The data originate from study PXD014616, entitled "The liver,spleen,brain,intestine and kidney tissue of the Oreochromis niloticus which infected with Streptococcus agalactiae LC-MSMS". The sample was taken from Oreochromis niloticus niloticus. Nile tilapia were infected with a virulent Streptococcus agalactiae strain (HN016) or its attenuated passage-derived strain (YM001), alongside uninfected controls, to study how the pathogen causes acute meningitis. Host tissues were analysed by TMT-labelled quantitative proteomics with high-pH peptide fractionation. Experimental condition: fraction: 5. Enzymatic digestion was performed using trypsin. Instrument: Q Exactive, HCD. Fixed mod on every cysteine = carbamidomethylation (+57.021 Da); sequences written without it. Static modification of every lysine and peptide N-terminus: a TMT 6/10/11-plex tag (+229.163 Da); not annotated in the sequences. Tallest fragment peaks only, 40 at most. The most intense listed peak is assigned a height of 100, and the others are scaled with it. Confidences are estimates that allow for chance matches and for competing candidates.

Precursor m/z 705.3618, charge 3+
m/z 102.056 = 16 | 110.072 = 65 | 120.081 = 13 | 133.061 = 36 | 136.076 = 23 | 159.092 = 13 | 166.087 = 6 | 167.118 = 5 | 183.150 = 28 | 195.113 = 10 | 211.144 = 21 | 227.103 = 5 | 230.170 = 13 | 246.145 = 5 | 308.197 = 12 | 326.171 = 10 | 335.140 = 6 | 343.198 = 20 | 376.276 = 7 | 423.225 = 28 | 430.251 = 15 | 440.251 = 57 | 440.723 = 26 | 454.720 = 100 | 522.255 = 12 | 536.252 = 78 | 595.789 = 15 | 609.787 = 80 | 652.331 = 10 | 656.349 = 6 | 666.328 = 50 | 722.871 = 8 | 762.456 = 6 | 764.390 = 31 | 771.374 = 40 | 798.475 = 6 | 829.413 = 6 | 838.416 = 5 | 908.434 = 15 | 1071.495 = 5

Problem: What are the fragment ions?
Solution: 454.720: b6++ | 609.787: b8++ | 536.252: b7++ | 110.072: imm H | 440.251: y4 | 666.328: b9++ | 771.374: b5 | 133.061: y1 | 764.390: b11-H2O++ | 183.150: internal PL-CO | 423.225: y4-NH3 | 136.076: imm Y | 211.144: internal PL | 343.198: y3 | 102.056: imm E | 908.434: b6 | 430.251: b2 | 120.081: imm F | 230.170: whole tag | 308.197: internal PPL | 652.331: y6-H2O | 195.113: internal PP | 326.171: y3-NH3 | 722.871: b10++ | 656.349: b4 | 246.145: y2 | 1071.495: b7 | 227.103: internal EP | 167.118: internal PP-CO

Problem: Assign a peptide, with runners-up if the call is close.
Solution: AEPEDHYFLLTEPPLN
Probability correct: 0.99

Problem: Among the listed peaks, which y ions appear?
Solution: y1, y2, y3 and y4.

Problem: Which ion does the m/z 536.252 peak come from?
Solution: m/z 536.252 is b7++: the first 7 residues (AEPEDHY), charge 2+.

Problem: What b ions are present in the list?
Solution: b2, b4, b5, b6, b7, b8, b9 and b10.